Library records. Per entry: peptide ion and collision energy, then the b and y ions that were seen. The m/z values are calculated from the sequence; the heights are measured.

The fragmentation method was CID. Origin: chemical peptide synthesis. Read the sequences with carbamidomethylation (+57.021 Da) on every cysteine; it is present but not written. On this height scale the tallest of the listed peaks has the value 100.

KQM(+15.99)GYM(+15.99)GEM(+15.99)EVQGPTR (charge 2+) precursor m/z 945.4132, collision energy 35
430.241 10 y4
558.299 5 y5
657.368 5 y6
817.336 5 y14²⁺
881.366 100 y15²⁺
933.446 5 y8
1119.510 8 y10
1266.545 3 y11

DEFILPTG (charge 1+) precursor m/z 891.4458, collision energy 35
274.140 4 y3
387.224 10 y4
392.145 14 b3
505.229 46 b4
618.313 100 b5
647.376 2 y6
715.366 2 b6
816.414 5 b7

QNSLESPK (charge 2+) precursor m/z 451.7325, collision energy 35
147.113 3 y1
243.109 3 b2
244.166 4 y2
330.141 1 b3
331.198 24 y3
387.703 6 y7²⁺
443.225 100 b4
460.240 11 y4
572.267 3 b5
573.324 4 y5
660.356 6 y6
756.352 3 b7
774.399 3 y7

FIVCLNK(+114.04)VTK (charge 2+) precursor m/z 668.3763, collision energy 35
248.160 7 y2
261.160 23 b2
347.229 6 y3
360.228 8 b3
488.766 11 y7²⁺
520.259 7 b4
538.300 100 y8²⁺
589.367 12 y4
594.842 7 y9²⁺
633.343 11 b5
703.410 28 y5
747.386 3 b6
816.494 25 y6
976.524 53 y7
989.524 6 b7
1075.593 34 y8
1088.592 12 b8
1188.677 2 y9
1189.640 11 b9

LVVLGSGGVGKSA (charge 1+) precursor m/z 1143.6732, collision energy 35
362.203 2 y4
425.312 4 b4
461.272 3 y5
482.334 5 b5
518.293 9 y6
569.366 2 b6
575.315 16 y7
626.387 4 b7
662.347 15 y8
683.409 29 b8
719.368 40 y9
782.477 40 b9
832.452 46 y10
839.499 21 b10
931.521 45 y11
967.594 23 b11
1030.589 3 y12
1054.625 100 b12

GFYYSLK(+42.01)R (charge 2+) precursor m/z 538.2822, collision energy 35
175.119 9 y1
205.097 11 b2
345.224 21 y2
354.706 1 y5²⁺
368.160 46 b3
436.237 100 y6²⁺
451.226 2 b7²⁺
458.309 28 y3
509.771 32 y7²⁺
531.224 13 b4
545.341 75 y4
618.256 14 b5
708.404 94 y5
731.340 10 b6
871.467 48 y6
901.445 21 b7

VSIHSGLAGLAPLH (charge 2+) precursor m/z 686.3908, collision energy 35
269.161 5 y2
347.698 5 b7²⁺
366.214 60 y3
411.727 1 b9²⁺
437.251 47 y4
468.269 3 y10²⁺
503.788 3 b11²⁺
524.283 16 b5
536.799 61 y11²⁺
550.335 5 y5
552.314 5 b12²⁺
581.304 4 b6
593.341 21 y12²⁺
607.356 33 y6
608.856 10 b13²⁺
636.857 12 y13²⁺
678.393 35 y7
694.388 8 b7
765.425 26 b8
791.477 9 y8
822.447 11 b9
848.499 33 y9
935.531 92 y10
1006.568 100 b11
1072.590 10 y11
1103.621 3 b12
1216.705 34 b13

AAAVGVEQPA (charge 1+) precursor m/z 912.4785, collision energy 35
370.208 3 b5
444.209 1 y4
469.277 10 b6
598.320 11 b7
600.299 2 y6
699.367 6 y7
726.378 100 b8
770.404 4 y8
823.431 6 b9

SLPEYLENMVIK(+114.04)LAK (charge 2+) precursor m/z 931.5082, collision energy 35
331.234 2 y3
427.219 2 b4
573.372 7 y4
686.456 7 y5
703.366 1 b6
718.403 3 y11²⁺
785.524 6 y6
822.937 6 b13²⁺
831.450 100 y13²⁺
832.409 3 b7
887.992 2 y14²⁺
916.565 4 y7
1030.608 7 y8
1077.492 2 b9
1159.650 10 y9
1176.561 2 b10
1272.734 8 y10
1289.645 2 b11
1435.798 3 y11
1531.782 2 b12
1644.867 2 b13